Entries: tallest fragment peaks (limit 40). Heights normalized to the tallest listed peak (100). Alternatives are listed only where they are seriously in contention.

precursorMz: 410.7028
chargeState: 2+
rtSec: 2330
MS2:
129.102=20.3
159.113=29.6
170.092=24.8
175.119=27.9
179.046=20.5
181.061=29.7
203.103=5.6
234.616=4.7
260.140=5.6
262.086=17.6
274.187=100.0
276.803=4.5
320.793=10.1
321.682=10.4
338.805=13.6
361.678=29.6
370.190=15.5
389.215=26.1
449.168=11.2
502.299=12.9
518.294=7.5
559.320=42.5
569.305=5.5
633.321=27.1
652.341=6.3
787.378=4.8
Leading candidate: NM(ox)GIDVR (99%)
Mods: oxidation on M2
Formula: C32H57N11O12S
Calculated mass: 819.3909 Da
Precursor mass error: +0.2 ppm
Explained intensity: 44%
Protein match: Protein arginine methyltransferase NDUFAF7, mitochondrial (NDUFAF7, Q7L592)
Position in protein: 362-368
Organism: Homo sapiens
Order taken from the database: N1-M2
Assigned peaks:
y2: 274.187
y5: 559.320
y1: 175.119
y3: 389.215
b2: 262.086
y4: 502.299

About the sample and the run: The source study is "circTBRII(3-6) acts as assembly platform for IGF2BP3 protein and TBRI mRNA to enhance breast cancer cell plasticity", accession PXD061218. Organism(s): Homo sapiens. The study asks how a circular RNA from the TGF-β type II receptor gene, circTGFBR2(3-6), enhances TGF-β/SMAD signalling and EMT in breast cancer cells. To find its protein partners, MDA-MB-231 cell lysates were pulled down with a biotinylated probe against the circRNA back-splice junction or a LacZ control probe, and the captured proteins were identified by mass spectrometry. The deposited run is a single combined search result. Experimental condition: strain: MDA-MB-231; material: cell lysate; extract: RNA pull-down with biotinylated antisense probe, on-bead tryptic digest. Enzyme used for proteolysis: trypsin. Recorded with HCD fragmentation (instrument: Orbitrap Exploris 480).